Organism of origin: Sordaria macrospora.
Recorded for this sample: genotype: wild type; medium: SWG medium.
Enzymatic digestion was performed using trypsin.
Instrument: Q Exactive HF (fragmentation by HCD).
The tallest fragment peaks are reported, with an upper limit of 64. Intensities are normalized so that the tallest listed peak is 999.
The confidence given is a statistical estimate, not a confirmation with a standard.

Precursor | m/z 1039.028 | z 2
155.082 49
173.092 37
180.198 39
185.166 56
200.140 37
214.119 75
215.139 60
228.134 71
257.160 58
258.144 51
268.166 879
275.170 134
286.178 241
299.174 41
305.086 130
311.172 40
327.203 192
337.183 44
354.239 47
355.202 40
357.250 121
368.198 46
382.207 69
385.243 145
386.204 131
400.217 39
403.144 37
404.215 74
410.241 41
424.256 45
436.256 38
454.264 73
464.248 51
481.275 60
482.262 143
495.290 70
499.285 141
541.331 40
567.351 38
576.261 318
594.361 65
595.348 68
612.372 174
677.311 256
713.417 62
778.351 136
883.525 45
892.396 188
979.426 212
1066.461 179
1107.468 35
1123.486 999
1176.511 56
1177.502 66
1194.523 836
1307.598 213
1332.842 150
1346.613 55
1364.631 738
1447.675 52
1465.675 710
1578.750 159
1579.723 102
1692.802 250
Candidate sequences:
1) ATLVNLTGLAGSSNTTGDEQK | 0.99
PTMs: none; Formula: C85H145N25O35; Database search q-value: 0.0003; Precursor neutral mass: 2076.041 Da; Order not fixed by the main ion series: A1-T2, G17-D18, Q20-K21
Explained peaks:
m/z 1123.486: y11
m/z 268.166: b3-H2O
m/z 1194.523: y12
m/z 1364.631: y14
m/z 1465.675: y15
m/z 576.261: y5
m/z 677.311: y6
m/z 1692.802: y17
m/z 286.178: b3
m/z 1307.598: y13
m/z 979.426: y9
m/z 327.203: internal LVN
m/z 892.396: y8
m/z 1066.461: y10
m/z 612.372: b6
m/z 1578.750: y16
m/z 385.243: b4
m/z 482.262: b5-NH3
m/z 499.285: b5
m/z 778.351: y7
m/z 275.170: y2
m/z 386.204: y3-H2O
m/z 357.250: a4
m/z 214.119: internal VN
m/z 404.215: y3
m/z 228.134: internal NL
m/z 595.348: b6-NH3
m/z 1177.502: y12-NH3
m/z 594.361: b6-H2O
m/z 713.417: b7
m/z 481.275: b5-H2O
m/z 215.139: internal TL
m/z 257.160: y2-H2O
m/z 1176.511: y12-H2O
m/z 1346.613: y14-H2O
m/z 1447.675: y15-H2O
m/z 258.144: y2-NH3
m/z 155.082: b2-H2O
m/z 883.525: b9
m/z 200.140: internal NL-CO
m/z 403.144: internal TGDE
m/z 173.092: b2